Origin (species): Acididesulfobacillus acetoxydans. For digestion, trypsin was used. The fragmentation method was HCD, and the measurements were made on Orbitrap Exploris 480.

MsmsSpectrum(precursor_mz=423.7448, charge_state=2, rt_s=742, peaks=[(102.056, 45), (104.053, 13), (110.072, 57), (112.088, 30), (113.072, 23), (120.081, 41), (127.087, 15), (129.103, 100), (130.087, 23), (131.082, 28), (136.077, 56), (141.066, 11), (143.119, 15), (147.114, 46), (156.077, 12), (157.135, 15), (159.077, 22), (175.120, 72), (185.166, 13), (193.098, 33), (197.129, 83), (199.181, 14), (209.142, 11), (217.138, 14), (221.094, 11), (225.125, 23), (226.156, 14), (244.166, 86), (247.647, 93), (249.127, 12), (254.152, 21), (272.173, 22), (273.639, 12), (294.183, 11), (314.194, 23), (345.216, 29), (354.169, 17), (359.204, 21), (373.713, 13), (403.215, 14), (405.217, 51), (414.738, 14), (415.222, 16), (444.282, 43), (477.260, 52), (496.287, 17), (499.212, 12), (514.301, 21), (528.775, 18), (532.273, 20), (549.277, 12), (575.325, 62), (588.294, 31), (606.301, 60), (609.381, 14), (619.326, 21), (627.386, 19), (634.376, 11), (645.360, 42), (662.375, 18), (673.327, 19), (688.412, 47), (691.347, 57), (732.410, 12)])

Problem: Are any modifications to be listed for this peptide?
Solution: No modifications to list.

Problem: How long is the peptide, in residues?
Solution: 8 residues.

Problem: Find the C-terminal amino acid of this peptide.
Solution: Lysine (K).

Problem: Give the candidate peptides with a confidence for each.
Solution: GTLMVTPK
Probability: 99%

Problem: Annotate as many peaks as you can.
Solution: 147.114: y1, 244.166: y2, 345.216: y3, 444.282: y4, 575.325: y5, 688.412: y6, 159.077: b2, 129.103: y1-H2O, 130.087: y1-NH3, 226.156: y2-H2O, 141.066: b2-H2O, 254.152: b3-H2O, 131.082: a2, 414.738: p-H2O²⁺, 104.053: imm M

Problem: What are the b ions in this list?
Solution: b2.

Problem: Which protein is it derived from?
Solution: Germination protease (gpr, A0A8S0X6Q4), residues 286 to 293.

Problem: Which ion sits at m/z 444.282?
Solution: The signal at m/z 444.282 corresponds to y4, namely the last 4 residues (VTPK), charge 1+.

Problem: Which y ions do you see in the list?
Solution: y1, y2, y3, y4, y5 and y6.